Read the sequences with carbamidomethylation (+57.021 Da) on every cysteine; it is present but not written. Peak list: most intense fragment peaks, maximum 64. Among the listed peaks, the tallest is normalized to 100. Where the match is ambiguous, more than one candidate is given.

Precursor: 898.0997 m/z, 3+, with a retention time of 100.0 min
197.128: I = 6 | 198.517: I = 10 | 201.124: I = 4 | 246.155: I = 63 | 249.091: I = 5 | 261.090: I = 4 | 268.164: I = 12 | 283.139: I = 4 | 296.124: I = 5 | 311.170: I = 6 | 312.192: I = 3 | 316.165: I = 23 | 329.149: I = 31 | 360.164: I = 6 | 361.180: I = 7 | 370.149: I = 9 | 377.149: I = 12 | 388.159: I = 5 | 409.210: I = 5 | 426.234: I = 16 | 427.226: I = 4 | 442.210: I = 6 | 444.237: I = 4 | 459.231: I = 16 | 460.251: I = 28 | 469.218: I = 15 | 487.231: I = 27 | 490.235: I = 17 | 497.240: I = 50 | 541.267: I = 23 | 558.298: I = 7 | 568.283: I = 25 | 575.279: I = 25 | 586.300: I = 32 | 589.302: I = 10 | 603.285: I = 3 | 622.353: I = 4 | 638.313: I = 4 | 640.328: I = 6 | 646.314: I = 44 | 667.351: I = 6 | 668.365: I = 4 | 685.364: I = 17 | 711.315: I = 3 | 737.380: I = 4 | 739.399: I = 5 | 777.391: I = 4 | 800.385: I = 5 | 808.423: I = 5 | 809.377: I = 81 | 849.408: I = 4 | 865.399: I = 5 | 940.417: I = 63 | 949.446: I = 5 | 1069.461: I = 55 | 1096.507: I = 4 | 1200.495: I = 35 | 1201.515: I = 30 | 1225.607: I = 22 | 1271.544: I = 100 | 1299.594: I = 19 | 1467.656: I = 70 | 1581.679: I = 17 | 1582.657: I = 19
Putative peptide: GGSWVVVDPTINPVAMEMYADVDAR, very high
Elemental formula: C118H182N30O38S2
Calculated mass: 2691.2673 Da
Intensity explained: 71%
Cleavages seen: 17 of 24
Source protein: Biotin carboxylase (SMACR_09567, A0A8S8ZG96)
Organism: Sordaria macrospora
Neutral mass: 2691.277 Da
Peak annotations: y2 (246.155) | y3 (361.180) | y4 (460.251) | y5 (575.279) | y6 (646.314) | y7 (809.377) | y8 (940.417) | y9 (1069.461) | y10 (1200.495) | y11 (1271.544) | y13 (1467.656) | y14 (1581.679) | b4 (388.159) | b5 (487.231) | b6 (586.300) | b7 (685.364) | b8 (800.385) | b12 (1225.607) | b4-H2O (370.149) | b5-H2O (469.218) | b6-H2O (568.283) | b7-H2O (667.351) | a4 (360.164) | a5 (459.231) | a6 (558.298) | int. PV (197.128) | int. ME (261.090) | int. PVA (268.164) | int. NPV (311.170) | int. PTI (312.192) | int. PTIN (426.234) | int. PTINPV (622.353)

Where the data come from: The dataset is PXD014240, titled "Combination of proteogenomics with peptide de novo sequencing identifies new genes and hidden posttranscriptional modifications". Taxon: Sordaria macrospora. Sample conditions: strain: R19027 (wild type); genotype: wild type; genome: PRJNA391581; material: mycelium; time: 7 days; medium: BMM liquid medium; method: trypsin digestion, pH 8. Cleavage enzyme: trypsin.